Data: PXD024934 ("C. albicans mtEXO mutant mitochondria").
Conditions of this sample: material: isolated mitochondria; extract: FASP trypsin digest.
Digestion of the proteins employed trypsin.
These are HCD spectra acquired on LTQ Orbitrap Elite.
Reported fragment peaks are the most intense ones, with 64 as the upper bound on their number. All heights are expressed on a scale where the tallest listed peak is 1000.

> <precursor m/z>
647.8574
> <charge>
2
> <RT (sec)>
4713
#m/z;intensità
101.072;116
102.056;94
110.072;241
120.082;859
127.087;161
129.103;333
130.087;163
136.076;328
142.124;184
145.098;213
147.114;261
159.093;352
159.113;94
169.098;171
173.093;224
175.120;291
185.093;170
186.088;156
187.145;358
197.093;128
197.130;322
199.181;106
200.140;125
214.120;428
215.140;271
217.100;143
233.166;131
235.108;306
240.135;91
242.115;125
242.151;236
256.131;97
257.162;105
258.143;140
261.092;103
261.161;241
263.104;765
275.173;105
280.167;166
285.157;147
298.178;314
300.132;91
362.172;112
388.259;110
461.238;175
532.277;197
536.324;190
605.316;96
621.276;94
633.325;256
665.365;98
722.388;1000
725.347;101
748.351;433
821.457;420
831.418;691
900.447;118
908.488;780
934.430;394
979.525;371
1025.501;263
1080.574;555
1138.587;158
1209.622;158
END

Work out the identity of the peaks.
102.056 -> imm(E), 120.082 -> imm(F), 175.120 -> y1, 187.145 -> a2, 197.130 -> b2-H2O, 215.140 -> b2, 298.178 -> b3-H2O, 532.277 -> y10-NH3++, 536.324 -> y4, 665.365 -> y5, 722.388 -> y6, 821.457 -> y7, 908.488 -> y8, 979.525 -> y9, 1080.574 -> y10

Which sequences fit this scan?
LTTASVGETFIR
Assignment confidence: near certain

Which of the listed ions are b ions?
b2.

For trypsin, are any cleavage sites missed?
Zero.

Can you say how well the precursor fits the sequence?
Theory gives m/z 647.8537; the error is then +5.7 ppm.

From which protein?
Uncharacterized protein (TCB3, A0A1D8PCX0), residues 928 to 939.